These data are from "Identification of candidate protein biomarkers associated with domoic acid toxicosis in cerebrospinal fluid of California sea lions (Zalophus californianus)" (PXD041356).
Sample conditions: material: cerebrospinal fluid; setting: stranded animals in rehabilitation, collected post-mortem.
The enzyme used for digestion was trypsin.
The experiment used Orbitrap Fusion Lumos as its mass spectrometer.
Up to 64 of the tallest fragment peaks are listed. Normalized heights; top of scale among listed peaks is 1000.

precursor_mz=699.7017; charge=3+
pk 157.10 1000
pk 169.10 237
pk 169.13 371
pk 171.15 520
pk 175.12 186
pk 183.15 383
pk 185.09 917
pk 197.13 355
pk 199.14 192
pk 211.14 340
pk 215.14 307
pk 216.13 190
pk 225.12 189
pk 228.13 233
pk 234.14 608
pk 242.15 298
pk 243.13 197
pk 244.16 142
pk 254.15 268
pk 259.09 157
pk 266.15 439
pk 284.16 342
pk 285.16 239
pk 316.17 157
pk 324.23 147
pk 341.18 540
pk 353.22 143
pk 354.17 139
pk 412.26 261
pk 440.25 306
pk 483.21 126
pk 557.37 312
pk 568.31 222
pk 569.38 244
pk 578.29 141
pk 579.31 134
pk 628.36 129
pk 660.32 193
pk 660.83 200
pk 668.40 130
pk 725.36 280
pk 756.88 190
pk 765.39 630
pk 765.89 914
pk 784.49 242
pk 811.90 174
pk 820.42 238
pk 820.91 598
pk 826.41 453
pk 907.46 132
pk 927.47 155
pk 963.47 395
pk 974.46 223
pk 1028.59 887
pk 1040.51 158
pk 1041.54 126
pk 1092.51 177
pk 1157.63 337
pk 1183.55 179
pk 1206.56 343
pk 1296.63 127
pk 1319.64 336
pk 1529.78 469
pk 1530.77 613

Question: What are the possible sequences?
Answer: SPVGVQPILNEHTFCAGLSK
Estimated confidence: 99%
Alternatives: none

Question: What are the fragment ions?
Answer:
mz,ion
157.10,a2
185.09,b2
765.89,y14++ isotope
765.39,y14++
1530.77,y14 isotope
234.14,y2
820.91,y15-NH3++
341.18,b4
1529.78,y14
826.41,y8
266.15,b3-H2O
963.47,y9
183.15,internal PI-CO
169.13,internal PV-CO
197.13,internal PV
1206.56,y11
284.16,b3
211.14,internal PI
1319.64,y12
440.25,b5
242.15,internal AGL
725.36,y7
254.15,internal PVG
412.26,a5
285.16,internal GVQ
820.42,y15-H2O++
228.13,internal VQ
568.31,b6
660.83,y12++ isotope
660.32,y12++
216.13,y2-H2O
756.88,y14-NH3++
1092.51,y10
811.90,b15++
324.23,internal PIL
353.22,internal PVGV
578.29,y6

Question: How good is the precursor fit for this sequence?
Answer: That is an error of +5.2 ppm, since the calculated m/z is 699.6981.